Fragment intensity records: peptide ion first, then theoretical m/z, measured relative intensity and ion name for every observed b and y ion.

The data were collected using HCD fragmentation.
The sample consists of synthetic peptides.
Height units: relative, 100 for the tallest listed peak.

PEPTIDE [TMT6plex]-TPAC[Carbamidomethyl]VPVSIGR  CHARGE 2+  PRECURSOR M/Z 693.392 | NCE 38
175.119(26) <y_1>
232.140(9) <y_2>
331.218(100) <b_1>
345.224(5) <y_3>
432.257(7) <y_4>
499.308(6) <b_3>
528.287(2) <y_10^2>
531.325(1) <y_5>
628.378(27) <y_6>
659.338(18) <b_4>
727.446(5) <y_7>
758.407(20) <b_5>
887.477(5) <y_8>
954.528(2) <b_7>
958.514(5) <y_9>
1041.560(2) <b_8>
1055.567(52) <y_10>

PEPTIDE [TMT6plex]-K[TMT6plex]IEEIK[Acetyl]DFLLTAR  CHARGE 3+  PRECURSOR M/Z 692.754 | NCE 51
175.119(100) <y_1>
246.156(21) <y_2>
294.218(36) <b_1^2>
347.204(17) <y_3>
350.760(16) <b_2^2>
415.281(65) <b_3^2>
460.288(16) <y_4>
479.802(75) <b_4^2>
536.344(20) <b_5^2>
573.372(12) <y_5>
587.428(28) <b_1>
621.397(17) <b_6^2>
678.911(60) <b_7^2>
700.512(6) <b_2>
720.440(49) <y_6>
829.555(15) <b_3>
835.467(11) <y_7>
958.597(15) <b_4>
1005.573(7) <y_8>
1071.681(4) <b_5>

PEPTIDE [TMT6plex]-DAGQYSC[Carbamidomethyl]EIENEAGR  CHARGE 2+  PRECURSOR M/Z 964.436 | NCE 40
175.119(41) <y_1>
232.140(12) <y_2>
303.178(50) <y_3>
345.197(100) <b_1>
416.234(28) <b_2>
432.220(11) <y_4>
473.256(33) <b_3>
546.263(34) <y_5>
601.314(61) <b_4>
675.306(10) <y_6>
764.378(20) <b_5>
788.390(14) <y_7>
851.410(14) <b_6>
917.432(5) <y_8>
1011.440(6) <b_7>
1077.463(5) <y_9>
1140.483(19) <b_8>
1164.495(8) <y_10>
1253.567(3) <b_9>
1327.558(6) <y_11>
1382.610(2) <b_10>
1455.617(2) <y_12>
1496.652(1) <b_11>
1512.638(4) <y_13>
1583.675(14) <y_14>

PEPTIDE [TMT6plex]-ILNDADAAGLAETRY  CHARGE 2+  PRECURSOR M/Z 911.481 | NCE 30
338.182(5) <y_2>
343.254(100) <b_1>
439.230(73) <y_3>
456.338(42) <b_2>
568.273(4) <y_4>
570.381(14) <b_3>
639.310(6) <y_5>
685.408(54) <b_4>
752.394(2) <y_6>
756.445(7) <b_5>
809.415(7) <y_7>
820.944(15) <b_14^2>
871.472(47) <b_6>
880.452(7) <y_8>
942.509(8) <b_7>
951.489(52) <y_9>
1013.547(7) <b_8>
1066.516(4) <y_10>
1070.568(9) <b_9>
1137.553(19) <y_11>
1183.652(4) <b_10>
1252.580(3) <y_12>
1254.689(2) <b_11>
1366.623(3) <y_13>
1383.732(2) <b_12>
1479.707(2) <y_14>

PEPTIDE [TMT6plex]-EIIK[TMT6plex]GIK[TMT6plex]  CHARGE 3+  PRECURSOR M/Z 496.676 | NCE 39
359.213(61) <b_1>
376.276(100) <y_1>
452.323(15) <y_4^2>
471.823(7) <b_4^2>
472.297(50) <b_2>
489.360(76) <y_2>
500.334(11) <b_5^2>
508.865(20) <y_5^2>
546.381(59) <y_3>
556.876(10) <b_6^2>
565.407(28) <y_6^2>
585.381(25) <b_3>
903.639(7) <y_4>
942.639(3) <b_4>
1016.723(4) <y_5>